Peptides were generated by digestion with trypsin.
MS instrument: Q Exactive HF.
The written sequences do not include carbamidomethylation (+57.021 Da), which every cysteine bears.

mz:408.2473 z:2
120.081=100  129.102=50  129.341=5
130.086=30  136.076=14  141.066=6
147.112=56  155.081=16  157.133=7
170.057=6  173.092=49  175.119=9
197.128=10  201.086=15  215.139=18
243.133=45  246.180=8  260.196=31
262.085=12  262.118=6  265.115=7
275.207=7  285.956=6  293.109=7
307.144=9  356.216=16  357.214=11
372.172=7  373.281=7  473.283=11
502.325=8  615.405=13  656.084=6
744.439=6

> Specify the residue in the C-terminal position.
Lysine, i.e. K.

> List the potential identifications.
  AELEILK - 98%

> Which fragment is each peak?
- y1, 147.112
- y2, 260.196
- y3, 373.281
- y4, 502.325
- y5, 615.405
- y6, 744.439
- b2, 201.086
- y1-H2O, 129.102
- y1-NH3, 130.086
- a2, 173.092
- int(LEI), 356.216

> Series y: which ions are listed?
y1, y2, y3, y4, y5 and y6.

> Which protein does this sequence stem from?
Phosphoenolpyruvate-protein phosphotransferase (ptsI, B4EZR7, Proteus mirabilis), residues 404 to 410; the same sequence is also encoded elsewhere (other genes: 1).

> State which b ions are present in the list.
b2.

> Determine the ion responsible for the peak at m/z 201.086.
m/z 201.086 represents b2, namely the first 2 residues (AE), charge 1+.